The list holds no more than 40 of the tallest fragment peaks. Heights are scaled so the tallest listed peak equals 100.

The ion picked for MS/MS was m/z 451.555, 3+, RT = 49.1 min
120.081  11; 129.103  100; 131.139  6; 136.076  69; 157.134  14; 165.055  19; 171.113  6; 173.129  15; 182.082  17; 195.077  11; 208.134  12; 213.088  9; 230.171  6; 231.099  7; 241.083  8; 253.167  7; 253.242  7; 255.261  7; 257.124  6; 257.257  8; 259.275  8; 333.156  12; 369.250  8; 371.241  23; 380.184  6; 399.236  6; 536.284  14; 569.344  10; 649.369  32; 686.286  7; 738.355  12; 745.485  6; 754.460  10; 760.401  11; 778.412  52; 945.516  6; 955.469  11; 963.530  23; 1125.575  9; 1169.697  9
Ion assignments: {"136.076": "immonium Y", "182.082": "y1", "231.099": "a2", "241.083": "b2-H2O", "380.184": "y3", "399.236": "internal EIR", "536.284": "y4", "649.369": "y5", "686.286": "b6-H2O", "760.401": "y6-H2O", "778.412": "y6", "945.516": "y8-H2O", "955.469": "b8-H2O", "963.530": "y8"}
Match: EEMGKEIRPTY 99%
PTMs: none | Theoretical neutral mass: 1351.6442 Da | Source protein: Cyclin-dependent kinase 2-associated protein 2 (CDK2AP2, O75956) | Residues: 82-92 | Organism: Homo sapiens | Order not fixed by the main ion series: E1-M3, G4-K5, P9-T10

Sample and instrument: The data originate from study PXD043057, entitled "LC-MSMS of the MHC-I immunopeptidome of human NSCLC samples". Material from Homo sapiens was analysed. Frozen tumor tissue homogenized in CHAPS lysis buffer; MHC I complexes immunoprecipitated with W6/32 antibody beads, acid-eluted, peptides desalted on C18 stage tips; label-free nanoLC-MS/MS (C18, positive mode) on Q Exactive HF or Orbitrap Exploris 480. Conditions of this sample: material: lung tumor tissue; clinical group: non-small cell lung carcinoma; extract: MHC class I immunoprecipitation (W6/32), eluted peptides. Prep note: protease digestion skipped.